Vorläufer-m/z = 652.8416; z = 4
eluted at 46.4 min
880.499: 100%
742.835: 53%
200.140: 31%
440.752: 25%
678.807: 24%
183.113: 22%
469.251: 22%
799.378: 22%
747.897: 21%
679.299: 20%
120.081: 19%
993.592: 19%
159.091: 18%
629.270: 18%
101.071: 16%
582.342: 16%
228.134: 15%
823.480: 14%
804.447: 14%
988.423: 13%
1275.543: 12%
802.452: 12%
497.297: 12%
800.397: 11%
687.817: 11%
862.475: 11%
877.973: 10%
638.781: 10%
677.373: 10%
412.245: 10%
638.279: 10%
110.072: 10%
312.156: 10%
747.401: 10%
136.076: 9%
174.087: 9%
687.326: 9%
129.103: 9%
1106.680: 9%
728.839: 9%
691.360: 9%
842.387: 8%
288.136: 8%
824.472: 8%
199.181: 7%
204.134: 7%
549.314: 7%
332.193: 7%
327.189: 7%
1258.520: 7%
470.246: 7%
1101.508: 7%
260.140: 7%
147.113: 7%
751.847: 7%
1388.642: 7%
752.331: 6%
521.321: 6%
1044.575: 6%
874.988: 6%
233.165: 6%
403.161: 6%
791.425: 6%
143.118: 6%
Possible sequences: {"QVTWDMVHYDVQLIGGIALHQGK": "confident, 99%"}
Modified residues: none
Molecular formula: C118H182N32O33S
Error: +4.0 ppm
Matched intensity: 69%
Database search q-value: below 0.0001
Protein's organism: Cellulophaga lytica
Observed mass: 2607.337 Da
Order not shown by the fragments: Q1-V2, T3-V7, H8-D10, G16-I17
Fragment assignments: 101.071 (a1); 110.072 (immonium H); 129.103 (y1-H2O); 136.076 (immonium Y); 147.113 (y1); 159.091 (immonium W); 200.140 (a2); 204.134 (y2); 228.134 (b2); 260.140 (internal-TW-CO); 288.136 (internal-TW); 312.156 (b3-NH3); 327.189 (y6++); 332.193 (y3); 403.161 (internal-TWD); 412.245 (y8++); 440.752 (y9++); 469.251 (y4); 497.297 (y10++); 582.342 (y5); 629.270 (b10-H2O++); 638.279 (b10++); 638.781 (b10++ 13C); 678.807 (b11-H2O++); 679.299 (b11-NH3++); 687.817 (b11++); 742.835 (b12-H2O++); 751.847 (b12++); 799.378 (b13-H2O++); 823.480 (y8); 842.387 (b7-H2O); 874.988 (y16++); 880.499 (y9); 993.592 (y10); 1106.680 (y11); 1258.520 (b10-NH3); 1275.543 (b10)

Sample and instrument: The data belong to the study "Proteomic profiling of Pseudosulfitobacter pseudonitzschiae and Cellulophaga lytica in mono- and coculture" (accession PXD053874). Species listed for the study: Cellulophaga lytica and Pseudosulfitobacter pseudonitzschiae. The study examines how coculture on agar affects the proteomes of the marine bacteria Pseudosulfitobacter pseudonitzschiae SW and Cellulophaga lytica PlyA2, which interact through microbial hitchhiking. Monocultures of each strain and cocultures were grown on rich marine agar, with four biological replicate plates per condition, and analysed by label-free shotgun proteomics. Sample conditions: material: cells from agar colonies; medium: RMAR agar (1.2% agar). The digesting enzyme was trypsin. How were the spectra acquired? On Orbitrap Exploris 480, using HCD.